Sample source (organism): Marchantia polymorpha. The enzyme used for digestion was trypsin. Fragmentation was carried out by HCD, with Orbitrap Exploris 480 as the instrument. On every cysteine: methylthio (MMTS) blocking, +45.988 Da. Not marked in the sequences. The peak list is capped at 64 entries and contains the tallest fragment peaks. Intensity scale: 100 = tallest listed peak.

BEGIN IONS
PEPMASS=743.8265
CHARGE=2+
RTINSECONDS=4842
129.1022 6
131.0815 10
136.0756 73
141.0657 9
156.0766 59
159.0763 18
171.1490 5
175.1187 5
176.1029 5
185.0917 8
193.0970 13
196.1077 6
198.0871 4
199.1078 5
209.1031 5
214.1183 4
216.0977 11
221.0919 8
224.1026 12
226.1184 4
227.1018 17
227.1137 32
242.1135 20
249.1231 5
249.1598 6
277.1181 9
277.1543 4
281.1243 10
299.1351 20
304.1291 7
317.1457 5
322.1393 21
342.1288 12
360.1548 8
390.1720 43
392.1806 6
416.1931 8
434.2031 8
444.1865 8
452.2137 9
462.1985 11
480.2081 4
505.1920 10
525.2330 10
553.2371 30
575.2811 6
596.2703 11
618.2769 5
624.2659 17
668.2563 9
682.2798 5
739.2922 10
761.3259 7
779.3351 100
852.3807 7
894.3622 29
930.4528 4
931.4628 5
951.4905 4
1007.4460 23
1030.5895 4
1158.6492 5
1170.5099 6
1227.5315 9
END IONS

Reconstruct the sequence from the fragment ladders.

With a charge of 2+, the precursor at m/z 743.8265 amounts to 1485.638 Da as a neutral molecule.

y series, C-terminal end first, starting from the mass of water plus a proton (19.018):
y1 156.0766: +137.0588 = H
y2 227.1137: +71.0371 = A
y4 553.2371: +326.1234 = perhaps Y + Y
y5 682.2798: +129.0427 = E
y6 779.3351: +97.0553 = P
y7 894.3622: +115.0271 = D
y8 1007.4460: +113.0838 = L/I
y9 1170.5099: +163.0639 = Y
y10 1227.5315: +57.0216 = G
Step from the last y ion to MH+: 259.11 = perhaps M + Q (order unknown)

b series, read from the N-terminus, starting from a proton (1.007):
b2 159.0763: +158.0690 = perhaps A + S, or G + T (order unknown)
b4 317.1457: +158.0694 = perhaps A + S, or G + T (order unknown)
b5 480.2081: +163.0624 = Y

b 159.0763 plus y 1227.5315 differs from the neutral mass plus two protons by 101.05 = T

Partial sequence: <gap 158.0690>TGYLDPE<gap 326.1234>AH. Any L could be I.

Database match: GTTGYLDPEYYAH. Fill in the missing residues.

158.0690 Da is GT, whose residues add up to 158.069.
326.1234 Da is YY, whose residues add up to 326.127.
Whole peptide: calculated 1485.641 Da, measured 1485.638.

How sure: 99%
Fragment assignments:
131.0815	a(2)
136.0756	imm. Y
141.0657	b(2)-18
156.0766	y(1)
159.0763	b(2)
193.0970	internal GY-28
199.1078	internal PE-28
209.1031	y(2)-18
221.0919	internal GY
227.1018	internal PE
227.1137	y(2)
242.1135	b(3)-18
249.1598	internal YL-28
277.1543	internal YL
299.1351	b(4)-18
304.1291	internal TGY-18
317.1457	b(4)
322.1393	internal TGY
342.1288	internal DPE
392.1806	internal YLD
452.2137	a(5)
462.1985	b(5)-18
480.2081	b(5)
505.1920	internal DPEY
553.2371	y(4)
575.2811	b(6)-18
624.2659	internal PEYYA
682.2798	y(5)
761.3259	y(6)-18
779.3351	y(6)
894.3622	y(7)
1007.4460	y(8)
1170.5099	y(9)
1227.5315	y(10)